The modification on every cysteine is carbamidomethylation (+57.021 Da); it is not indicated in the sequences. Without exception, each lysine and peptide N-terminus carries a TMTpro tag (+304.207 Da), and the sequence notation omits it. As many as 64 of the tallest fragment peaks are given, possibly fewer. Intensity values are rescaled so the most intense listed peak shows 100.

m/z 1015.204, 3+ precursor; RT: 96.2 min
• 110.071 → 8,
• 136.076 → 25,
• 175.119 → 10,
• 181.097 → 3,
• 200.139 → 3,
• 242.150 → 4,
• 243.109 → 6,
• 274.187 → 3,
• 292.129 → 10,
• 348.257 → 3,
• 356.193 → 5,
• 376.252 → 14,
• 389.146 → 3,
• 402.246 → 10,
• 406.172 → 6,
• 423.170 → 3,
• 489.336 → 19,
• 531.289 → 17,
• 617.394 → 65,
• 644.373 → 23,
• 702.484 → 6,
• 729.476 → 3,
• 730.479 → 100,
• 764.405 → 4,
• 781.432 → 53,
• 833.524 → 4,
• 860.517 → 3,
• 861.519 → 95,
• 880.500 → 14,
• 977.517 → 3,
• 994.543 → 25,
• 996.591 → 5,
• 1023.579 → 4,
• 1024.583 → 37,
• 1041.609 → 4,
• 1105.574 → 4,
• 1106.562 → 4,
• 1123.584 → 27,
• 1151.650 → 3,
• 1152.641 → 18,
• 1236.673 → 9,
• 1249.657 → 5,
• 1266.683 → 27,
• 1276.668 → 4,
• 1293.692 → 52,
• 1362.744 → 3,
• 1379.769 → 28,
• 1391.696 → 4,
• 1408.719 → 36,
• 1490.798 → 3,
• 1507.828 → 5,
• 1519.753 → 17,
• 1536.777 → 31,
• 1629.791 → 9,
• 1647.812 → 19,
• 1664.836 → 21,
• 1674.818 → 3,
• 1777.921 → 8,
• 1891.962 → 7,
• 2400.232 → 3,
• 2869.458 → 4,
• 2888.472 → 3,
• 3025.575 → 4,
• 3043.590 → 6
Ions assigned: y1+ +R 175.119, y2+ +V 274.187, y3+ +Q 402.246, y4+ +E 531.289, y5+ +L 644.373, y6+ +H 781.432, y7+ +V 880.500, y8+ +N 994.543, y9+ +E 1123.584, y10+ +L 1236.673, y11+ +G 1293.692, y12+ +D 1408.719, y13+ +Q 1536.777, y14+ +Q 1664.836, y15+ +L 1777.921, y16+ +N 1891.962, b1+ +A 376.252, b2+ +I 489.336, b3+ +Q 617.394, b4+ +I 730.479, b5+ +M 861.519, b6+ +Y 1024.583, b7+ +Q 1152.641, b8+ +N 1266.683, b9+ +L 1379.769, b10+ +Q 1507.828, b18+ 2400.232, y6-NH3+ 764.405, y8-NH3+ 977.517, y9-H2O+ 1105.574, y9-NH3+ 1106.562, y11-NH3+ 1276.668, y12-NH3+ 1391.696, y13-NH3+ 1519.753, y14-NH3+ 1647.812, b8-NH3+ 1249.657, b9-NH3+ 1362.744, b10-NH3+ 1490.798, a1+ 348.257, a4+ 702.484, a5+ 833.524, a6+ 996.591, p+ 3043.590, int. IQ 242.150, int. QN 243.109, int. YQ 292.129, int. QNL 356.193, int. YQN 406.172, int. MYQ 423.170, imm(H) 110.071, imm(Y) 136.076
Best match: AIQIMYQNLQQDGLENVHLEQVR - 0.99
Modifications: only the fixed ones; Chemical formula: C126[13C]7H216N36[15N]2O41S; Monoisotopic mass: 3042.5881 Da; Matched intensity: 95%; Cleavages seen: 22 of 22; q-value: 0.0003; Neutral mass: 3042.590 Da; Stretches of unproven order: none

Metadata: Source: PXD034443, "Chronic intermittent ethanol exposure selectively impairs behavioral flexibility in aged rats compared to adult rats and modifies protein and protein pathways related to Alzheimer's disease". Sample from Rattus norvegicus. Conditions of this sample: material: hippocampus; time: young adult (8 weeks old at start); tmt mix: ethanol gavage and water gavage rats; fraction: 4. Digested with trypsin. Acquired on Q Exactive HF.